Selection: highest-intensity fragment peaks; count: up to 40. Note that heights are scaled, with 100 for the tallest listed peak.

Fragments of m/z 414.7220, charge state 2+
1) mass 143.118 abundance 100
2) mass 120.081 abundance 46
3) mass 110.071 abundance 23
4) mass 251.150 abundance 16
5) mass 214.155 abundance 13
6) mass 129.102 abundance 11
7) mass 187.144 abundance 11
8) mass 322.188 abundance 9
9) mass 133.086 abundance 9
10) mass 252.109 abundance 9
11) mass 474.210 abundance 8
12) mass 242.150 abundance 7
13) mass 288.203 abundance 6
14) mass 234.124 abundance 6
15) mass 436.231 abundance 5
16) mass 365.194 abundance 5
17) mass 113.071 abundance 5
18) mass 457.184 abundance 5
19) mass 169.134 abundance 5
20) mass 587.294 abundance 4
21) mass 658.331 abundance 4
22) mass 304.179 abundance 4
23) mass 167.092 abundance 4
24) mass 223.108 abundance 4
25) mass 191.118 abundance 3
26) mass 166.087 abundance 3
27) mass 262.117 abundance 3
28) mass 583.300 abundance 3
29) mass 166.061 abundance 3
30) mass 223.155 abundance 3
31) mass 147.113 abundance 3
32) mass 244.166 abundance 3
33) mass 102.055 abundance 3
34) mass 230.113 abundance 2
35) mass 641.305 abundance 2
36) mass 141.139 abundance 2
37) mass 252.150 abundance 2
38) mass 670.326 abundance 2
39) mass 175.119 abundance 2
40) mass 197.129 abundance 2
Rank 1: (cam)-LALHNFG (0.65)
Observed mass: 827.429 Da
Peak labels:
223.108 → y2
474.210 → y4
587.294 → y5
658.331 → y6
242.150 → b2
457.184 → y4-NH3
641.305 → y6-NH3
143.118 → a1
214.155 → a2
223.155 → LH-CO internal
234.124 → NF-CO internal
251.150 → LH internal
252.109 → HN internal
262.117 → NF internal
322.188 → ALH internal
365.194 → LHN internal
436.231 → ALHN internal
110.071 → H immonium
120.081 → F immonium

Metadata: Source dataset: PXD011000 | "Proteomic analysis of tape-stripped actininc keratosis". The sample was sourced from Homo sapiens. Recorded for this sample: material: skin stratum corneum (tape strip); clinical group: actinic keratosis lesion. Proteins were digested with trypsin. Acquisition: HCD on Q Exactive.